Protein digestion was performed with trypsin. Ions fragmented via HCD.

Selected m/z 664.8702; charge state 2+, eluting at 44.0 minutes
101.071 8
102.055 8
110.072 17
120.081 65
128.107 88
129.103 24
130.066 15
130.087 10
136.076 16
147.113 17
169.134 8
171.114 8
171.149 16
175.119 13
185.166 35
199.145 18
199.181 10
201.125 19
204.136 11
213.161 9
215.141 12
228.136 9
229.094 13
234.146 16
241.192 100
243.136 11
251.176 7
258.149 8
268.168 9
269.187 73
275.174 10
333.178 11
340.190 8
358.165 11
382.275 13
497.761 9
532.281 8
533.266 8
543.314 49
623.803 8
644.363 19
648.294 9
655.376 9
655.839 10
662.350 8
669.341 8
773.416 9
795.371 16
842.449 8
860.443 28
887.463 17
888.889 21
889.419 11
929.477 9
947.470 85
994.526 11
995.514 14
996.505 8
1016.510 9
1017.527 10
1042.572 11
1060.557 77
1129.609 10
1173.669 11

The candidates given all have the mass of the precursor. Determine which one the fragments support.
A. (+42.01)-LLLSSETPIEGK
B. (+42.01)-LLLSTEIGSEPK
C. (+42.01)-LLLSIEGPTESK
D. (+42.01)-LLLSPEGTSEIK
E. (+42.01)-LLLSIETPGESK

Choose A, (+42.01)-LLLSSETPIEGK.

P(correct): 0.99
Labelled peaks: 102.055 [immonium E], 128.107 [a1], 129.103 [y1-18], 130.087 [y1-17], 147.113 [y1], 201.125 [LS internal], 204.136 [y2], 215.141 [IE-28 internal], 241.192 [a2], 243.136 [IE internal], 251.176 [b2-18], 269.187 [b2], 333.178 [y3], 340.190 [PIE internal], 382.275 [b3], 543.314 [y5], 644.363 [y6], 773.416 [y7], 860.443 [y8], 947.470 [y9], 1060.557 [y10]